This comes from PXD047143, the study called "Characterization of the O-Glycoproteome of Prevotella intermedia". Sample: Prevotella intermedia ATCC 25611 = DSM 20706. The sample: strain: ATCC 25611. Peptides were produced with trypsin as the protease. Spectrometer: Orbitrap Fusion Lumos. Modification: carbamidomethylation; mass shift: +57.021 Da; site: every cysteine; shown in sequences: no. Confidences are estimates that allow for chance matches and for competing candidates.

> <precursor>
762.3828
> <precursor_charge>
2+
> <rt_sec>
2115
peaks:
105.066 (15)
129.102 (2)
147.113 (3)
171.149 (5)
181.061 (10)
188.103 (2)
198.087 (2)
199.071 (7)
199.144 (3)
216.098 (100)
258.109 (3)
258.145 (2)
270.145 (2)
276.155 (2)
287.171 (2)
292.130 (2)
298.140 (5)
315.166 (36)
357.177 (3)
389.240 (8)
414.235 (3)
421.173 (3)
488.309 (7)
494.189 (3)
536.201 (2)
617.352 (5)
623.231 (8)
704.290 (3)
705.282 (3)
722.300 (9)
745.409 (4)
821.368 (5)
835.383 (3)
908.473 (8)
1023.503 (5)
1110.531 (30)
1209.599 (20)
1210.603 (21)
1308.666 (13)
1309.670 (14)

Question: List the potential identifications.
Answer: SQVVSDYQEVLEK - 99%

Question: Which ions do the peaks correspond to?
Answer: 147.11 y1 | 276.16 y2 | 389.24 y3 | 488.31 y4 | 617.35 y5 | 745.41 y6 | 908.47 y7 | 1023.50 y8 | 1110.53 y9 | 1209.60 y10 | 1308.67 y11 | 216.10 b2 | 315.17 b3 | 414.24 b4 | 129.10 y1-18 | 258.15 y2-18 | 198.09 b2-18 | 199.07 b2-17 | 298.14 b3-17 | 188.10 a2 | 287.17 a3 | 171.15 int VV-28 | 199.14 int VV | 258.11 int QE | 292.13 int YQ | 357.18 int QEV | 421.17 int YQE | 494.19 int SDYQ | 536.20 int DYQE | 1210.60 y10 iso1 | 1309.67 y11 iso1

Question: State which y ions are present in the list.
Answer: y1, y2, y3, y4, y5, y6, y7, y8, y9, y10 and y11.

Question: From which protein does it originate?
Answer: Putative peptidyl-prolyl cis-trans isomerase (PIOMA14_I_1800, A0A0S3ULB6), residues 438 to 450; number of other genes with the same peptide: 11.